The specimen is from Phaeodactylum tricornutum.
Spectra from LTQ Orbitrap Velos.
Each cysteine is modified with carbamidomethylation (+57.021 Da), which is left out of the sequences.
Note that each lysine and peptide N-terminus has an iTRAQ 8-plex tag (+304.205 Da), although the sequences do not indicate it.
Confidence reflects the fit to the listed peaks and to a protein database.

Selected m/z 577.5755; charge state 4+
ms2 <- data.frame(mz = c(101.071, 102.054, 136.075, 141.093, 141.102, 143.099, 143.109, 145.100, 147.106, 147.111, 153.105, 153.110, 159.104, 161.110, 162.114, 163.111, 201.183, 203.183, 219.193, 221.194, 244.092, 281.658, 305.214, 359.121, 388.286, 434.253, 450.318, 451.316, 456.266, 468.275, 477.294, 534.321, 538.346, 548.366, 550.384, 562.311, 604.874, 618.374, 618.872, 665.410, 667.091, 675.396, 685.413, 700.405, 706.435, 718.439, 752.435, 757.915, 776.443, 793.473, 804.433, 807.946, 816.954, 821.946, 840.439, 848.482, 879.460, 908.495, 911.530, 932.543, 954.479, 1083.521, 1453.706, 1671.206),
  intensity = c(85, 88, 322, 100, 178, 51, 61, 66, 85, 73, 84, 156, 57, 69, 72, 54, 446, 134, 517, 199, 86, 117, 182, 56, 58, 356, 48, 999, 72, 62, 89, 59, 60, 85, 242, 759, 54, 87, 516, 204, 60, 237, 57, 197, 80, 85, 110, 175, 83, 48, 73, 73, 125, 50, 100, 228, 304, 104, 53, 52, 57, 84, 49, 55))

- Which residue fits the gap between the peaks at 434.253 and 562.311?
  The residue matching the gap of 128.058 is glutamine (Q), residue mass 128.059.

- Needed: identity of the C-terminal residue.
  Lysine, written K.

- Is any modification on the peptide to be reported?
  No.

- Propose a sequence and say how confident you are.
  EQIEKYDQDVK
Chance of being right: 99%
Also possible: -

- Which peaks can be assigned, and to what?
  101.071 (imm. Q); 102.054 (imm. E); 136.075 (imm. Y); 244.092 (DQ internal); 305.214 (cleaved tag); 359.121 (DQD internal); 434.253 (b1); 451.316 (y1); 534.321 (a2); 550.384 (y2); 562.311 (b2); 618.872 (b5^2); 665.410 (y3); 675.396 (b3); 700.405 (b6^2); 752.435 (y7^2); 757.915 (b7^2); 776.443 (y4-NH3); 793.473 (y4); 804.433 (b4); 807.946 (y8-H2O^2); 816.954 (y8^2); 821.946 (b8^2); 840.439 (EKYD internal); 879.460 (b9^2); 908.495 (y5)